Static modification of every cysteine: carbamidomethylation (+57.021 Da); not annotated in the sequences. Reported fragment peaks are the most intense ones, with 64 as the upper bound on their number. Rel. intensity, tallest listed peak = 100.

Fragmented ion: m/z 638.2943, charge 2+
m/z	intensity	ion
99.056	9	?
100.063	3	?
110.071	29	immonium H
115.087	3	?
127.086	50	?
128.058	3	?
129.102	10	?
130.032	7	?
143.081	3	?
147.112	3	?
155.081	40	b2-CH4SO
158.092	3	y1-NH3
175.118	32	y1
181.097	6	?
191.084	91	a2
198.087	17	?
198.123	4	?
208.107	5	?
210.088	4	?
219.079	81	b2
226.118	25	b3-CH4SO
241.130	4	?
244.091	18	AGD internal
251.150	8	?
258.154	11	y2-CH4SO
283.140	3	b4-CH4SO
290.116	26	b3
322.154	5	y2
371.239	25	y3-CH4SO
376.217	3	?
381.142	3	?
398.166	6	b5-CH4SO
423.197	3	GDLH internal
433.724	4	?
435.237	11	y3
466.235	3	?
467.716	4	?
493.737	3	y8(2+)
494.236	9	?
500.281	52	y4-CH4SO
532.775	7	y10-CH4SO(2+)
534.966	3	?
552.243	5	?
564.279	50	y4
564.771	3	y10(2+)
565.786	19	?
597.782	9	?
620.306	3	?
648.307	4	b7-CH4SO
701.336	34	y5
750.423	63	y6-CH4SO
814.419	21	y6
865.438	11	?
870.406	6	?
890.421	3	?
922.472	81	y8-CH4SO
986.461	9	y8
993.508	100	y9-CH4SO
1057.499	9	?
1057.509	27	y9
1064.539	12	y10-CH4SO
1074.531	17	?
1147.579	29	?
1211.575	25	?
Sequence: M[+15.9949]AAGDLHELM[+15.9949]R - 99%
PTMs: oxidation on M1 and oxidation on M10
Elemental formula: C51H86N16O18S2
Precursor error: -0.5 ppm
Intensity explained: 74%
Bond coverage: 9 of 10
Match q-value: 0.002
Protein match: Dissimilatory adenylylsulfate reductase alpha subunit (CDV28_102125, A0A521G4Q1)
Measured neutral mass: 1274.574 Da

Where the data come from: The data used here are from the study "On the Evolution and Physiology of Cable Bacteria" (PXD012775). The sample originates from Candidatus Electronema. Digestion enzyme: trypsin. Analysis was carried out on Q Exactive. The peak lists were processed by MaxQuant, which moves fragments of known charge to their 1+ m/z.